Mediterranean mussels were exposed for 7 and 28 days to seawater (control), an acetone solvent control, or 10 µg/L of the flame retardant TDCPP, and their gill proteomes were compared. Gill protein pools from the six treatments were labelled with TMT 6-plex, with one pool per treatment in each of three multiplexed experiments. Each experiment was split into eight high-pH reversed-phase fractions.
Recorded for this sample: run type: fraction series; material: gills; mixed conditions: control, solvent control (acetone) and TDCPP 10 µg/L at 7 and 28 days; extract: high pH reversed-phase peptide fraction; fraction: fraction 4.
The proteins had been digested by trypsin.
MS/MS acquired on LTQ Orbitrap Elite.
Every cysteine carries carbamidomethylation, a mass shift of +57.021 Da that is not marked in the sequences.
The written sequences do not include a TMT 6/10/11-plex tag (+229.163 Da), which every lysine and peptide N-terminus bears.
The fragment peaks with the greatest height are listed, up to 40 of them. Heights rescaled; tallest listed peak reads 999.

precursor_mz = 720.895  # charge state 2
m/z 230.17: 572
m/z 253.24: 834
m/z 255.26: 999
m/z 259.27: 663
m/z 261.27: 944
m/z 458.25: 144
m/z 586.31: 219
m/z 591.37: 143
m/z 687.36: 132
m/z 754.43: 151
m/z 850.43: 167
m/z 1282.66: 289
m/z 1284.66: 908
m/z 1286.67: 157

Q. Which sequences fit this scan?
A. GGNQTYTNK [99%]

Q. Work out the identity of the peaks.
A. {"tag ion": 230.17, "b4": 586.31, "b6": 850.43, "y4": 754.43, "b3": 458.25, "y3": 591.37, "b5": 687.36}

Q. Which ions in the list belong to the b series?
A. b3, b4, b5 and b6.